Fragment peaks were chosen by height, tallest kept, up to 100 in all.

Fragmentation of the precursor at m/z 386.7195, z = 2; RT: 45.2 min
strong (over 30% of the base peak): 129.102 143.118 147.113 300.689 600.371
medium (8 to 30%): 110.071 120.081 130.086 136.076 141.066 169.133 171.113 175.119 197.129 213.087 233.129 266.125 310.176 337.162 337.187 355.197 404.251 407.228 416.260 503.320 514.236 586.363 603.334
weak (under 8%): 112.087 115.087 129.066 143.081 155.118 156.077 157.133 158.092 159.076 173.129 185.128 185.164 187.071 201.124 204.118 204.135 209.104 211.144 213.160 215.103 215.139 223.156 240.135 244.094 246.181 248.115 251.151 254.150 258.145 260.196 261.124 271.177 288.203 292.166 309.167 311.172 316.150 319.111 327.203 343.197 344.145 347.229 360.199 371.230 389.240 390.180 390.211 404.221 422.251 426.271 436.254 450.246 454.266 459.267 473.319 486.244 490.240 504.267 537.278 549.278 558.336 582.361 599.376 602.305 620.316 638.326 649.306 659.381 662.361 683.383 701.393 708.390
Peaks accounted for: {"y_1": 175.119, "y_2": 288.203, "y_3": 416.260, "y_5": 586.363, "y_6": 701.393, "b_2": 187.071, "b_3": 244.094, "y_1-NH3": 158.092, "y_2-NH3": 271.177, "y_6-H2O": 683.383, "a_2": 159.076, "immonium R-NH3": 112.087}
Proposed peptide: ADGLQLR
Probability correct: 80%

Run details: Proteins were subjected to digestion with trypsin. MS2 spectra: HCD, acquired on Orbitrap Exploris 480.